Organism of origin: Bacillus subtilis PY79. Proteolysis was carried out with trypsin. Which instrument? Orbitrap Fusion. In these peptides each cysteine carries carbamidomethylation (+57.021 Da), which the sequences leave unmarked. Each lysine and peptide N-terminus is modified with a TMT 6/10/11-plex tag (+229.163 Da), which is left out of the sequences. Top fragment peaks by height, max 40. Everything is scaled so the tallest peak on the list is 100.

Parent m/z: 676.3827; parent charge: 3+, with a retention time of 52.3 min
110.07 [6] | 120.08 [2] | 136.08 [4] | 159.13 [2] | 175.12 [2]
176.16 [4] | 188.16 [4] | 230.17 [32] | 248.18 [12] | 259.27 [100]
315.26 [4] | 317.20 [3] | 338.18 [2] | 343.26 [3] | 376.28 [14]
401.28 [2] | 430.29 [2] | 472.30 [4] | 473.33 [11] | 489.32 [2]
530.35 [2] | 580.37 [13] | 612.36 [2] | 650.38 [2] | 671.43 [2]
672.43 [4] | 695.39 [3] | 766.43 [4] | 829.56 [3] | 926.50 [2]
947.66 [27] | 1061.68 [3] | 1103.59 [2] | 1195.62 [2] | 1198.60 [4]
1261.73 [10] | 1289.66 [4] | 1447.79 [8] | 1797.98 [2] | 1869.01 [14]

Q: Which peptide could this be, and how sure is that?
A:
1. LEKPYGDAN[Deamidated]GFK [99%]

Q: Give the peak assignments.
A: 120.08 [imm. F], 136.08 [imm. Y], 230.17 [tag ion], 315.26 [a1], 343.26 [b1], 376.28 [y1], 472.30 [b2], 580.37 [y3], 695.39 [y4], 766.43 [y5], 829.56 [b3], 1198.60 [y9], 1261.73 [b7], 1447.79 [b9]

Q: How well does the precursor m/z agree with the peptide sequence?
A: Calculated m/z 676.3854 implies an error of -4.0 ppm.

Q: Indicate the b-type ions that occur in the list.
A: b1, b2, b3, b7 and b9.

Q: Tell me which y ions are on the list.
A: y1, y3, y4, y5 and y9.

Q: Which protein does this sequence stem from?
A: Putative isomerase YitF (yitF, O06741), residues 15 to 26.